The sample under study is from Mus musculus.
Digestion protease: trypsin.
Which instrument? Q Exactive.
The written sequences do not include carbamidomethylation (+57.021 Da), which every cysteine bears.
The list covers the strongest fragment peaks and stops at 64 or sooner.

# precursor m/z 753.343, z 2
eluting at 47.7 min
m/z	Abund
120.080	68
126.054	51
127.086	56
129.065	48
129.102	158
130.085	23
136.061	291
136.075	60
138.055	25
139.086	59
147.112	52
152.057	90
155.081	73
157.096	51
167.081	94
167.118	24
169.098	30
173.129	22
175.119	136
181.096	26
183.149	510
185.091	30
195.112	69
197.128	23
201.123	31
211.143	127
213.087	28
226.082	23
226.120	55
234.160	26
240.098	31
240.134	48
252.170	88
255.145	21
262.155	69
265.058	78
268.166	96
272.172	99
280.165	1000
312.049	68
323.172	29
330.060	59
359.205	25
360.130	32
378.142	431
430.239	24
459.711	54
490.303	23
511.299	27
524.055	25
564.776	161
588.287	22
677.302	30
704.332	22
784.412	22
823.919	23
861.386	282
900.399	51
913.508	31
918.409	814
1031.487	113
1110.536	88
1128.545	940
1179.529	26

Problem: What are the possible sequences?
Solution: S[Phospho]PLPIGPSSCASPR - 99%

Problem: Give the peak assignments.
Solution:
b3-H3PO4	280.17
y11	1128.55
y9	918.41
int PL-CO	183.15
b3	378.14
y8	861.39
y11²⁺	564.78
y1	175.12
int PL	211.14
y10	1031.49
y2	272.17
int PIG	268.17
b2-H3PO4	167.08
y11-H2O	1110.54
b2	265.06
int GP	155.08
int GP-CO	127.09
y9²⁺	459.71
y9-H2O	900.40
int PS-CO	157.10
b3-H2O	360.13
y6	677.30
int PS	185.09
y3	359.21
y4	430.24
b5-H3PO4	490.30
y2-NH3	255.15